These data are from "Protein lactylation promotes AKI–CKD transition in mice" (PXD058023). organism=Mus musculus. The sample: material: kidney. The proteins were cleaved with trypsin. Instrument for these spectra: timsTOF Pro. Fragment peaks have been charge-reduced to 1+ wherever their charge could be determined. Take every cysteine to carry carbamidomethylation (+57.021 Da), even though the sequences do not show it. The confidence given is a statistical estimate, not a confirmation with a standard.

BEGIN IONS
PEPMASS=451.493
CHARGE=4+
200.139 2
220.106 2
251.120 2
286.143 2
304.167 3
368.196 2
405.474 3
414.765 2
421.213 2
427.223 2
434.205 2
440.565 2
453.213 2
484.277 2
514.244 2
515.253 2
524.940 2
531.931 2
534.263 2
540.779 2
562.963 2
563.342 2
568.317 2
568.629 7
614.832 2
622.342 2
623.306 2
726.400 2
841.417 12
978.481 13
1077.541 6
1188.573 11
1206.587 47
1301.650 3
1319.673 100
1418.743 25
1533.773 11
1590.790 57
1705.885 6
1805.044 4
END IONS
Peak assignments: 841.417: y6, 421.213: y6++, 978.481: y7 +H, 1077.541: y8 +V, 1206.587: y9 +E, 1319.673: y10 +I, 440.565: y10+++, 1418.743: y11 +V, 1533.773: y12 +D, 1590.790: y13 +G, 568.629: y14+++ +L, 484.277: b5, 726.400: b7 +IE, 1188.573: y9-H2O, 286.143: int(LGD)
Top hit: VLGDVIEVHGK[hydroxyisobutyryl]HEER
Certainty: strong
Other contenders: none
PTMs: hydroxyisobutyrylation on K11; Chemical formula: C78H127N23O26; Share of listed intensity explained: 84%; Cleavages seen: 9 of 14; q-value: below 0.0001; Protein: Alpha-crystallin B chain (Cryab, P23927); Position in protein: 93-107; Protein's organism: Mus musculus; Observed mass: 1801.943 Da; Order not shown by the fragments: G10-R15